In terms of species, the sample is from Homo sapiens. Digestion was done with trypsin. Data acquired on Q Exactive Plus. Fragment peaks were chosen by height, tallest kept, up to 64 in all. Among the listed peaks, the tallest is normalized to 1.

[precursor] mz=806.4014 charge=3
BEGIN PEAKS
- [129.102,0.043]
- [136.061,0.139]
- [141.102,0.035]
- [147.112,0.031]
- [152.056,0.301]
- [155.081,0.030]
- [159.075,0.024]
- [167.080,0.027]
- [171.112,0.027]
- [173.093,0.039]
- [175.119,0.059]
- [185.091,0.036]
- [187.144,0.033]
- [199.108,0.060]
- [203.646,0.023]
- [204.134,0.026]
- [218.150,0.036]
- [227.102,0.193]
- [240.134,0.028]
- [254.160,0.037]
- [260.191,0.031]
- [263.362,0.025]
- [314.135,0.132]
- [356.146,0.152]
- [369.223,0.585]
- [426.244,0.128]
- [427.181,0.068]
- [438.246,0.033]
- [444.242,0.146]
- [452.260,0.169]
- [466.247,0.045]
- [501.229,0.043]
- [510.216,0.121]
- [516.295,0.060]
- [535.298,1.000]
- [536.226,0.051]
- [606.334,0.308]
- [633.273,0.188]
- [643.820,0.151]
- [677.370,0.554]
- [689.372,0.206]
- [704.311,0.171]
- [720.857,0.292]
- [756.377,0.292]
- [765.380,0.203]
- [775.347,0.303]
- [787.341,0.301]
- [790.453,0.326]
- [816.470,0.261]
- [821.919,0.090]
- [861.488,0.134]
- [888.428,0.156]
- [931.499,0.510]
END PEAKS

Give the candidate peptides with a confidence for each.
{"DPTPRPPGLPEEATALAAPS[+79.9663]PPR": "99%"}

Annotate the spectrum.
155.081	internal PG
171.112	internal GL
173.093	internal AT
175.119	y1
185.091	a2
199.108	internal PT
227.102	internal PE
240.134	internal AAP
254.160	y2-H2O
314.135	b3
356.146	internal PEE
369.223	y3
427.181	internal PEEA
438.246	y4-H3PO4
452.260	internal PTPR
466.247	b9++
535.298	y5-H3PO4
536.226	y4
606.334	y6-H3PO4
633.273	y5
643.820	b12++
677.370	y7-H3PO4
704.311	y6
720.857	b14-H2O++
756.377	b15-H2O++
765.380	b15++
775.347	y7
790.453	y8-H3PO4
821.919	b16++
861.488	y9-H3PO4
888.428	y8
931.499	b9

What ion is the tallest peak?
The identity of the m/z 535.298 peak is y5-H3PO4: the last 5 residues (PSPPR), charge 1+ after loss of phosphoric acid.

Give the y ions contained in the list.
y1, y3, y4, y5, y6, y7 and y8.

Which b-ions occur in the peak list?
b3, b9, b12, b15 and b16.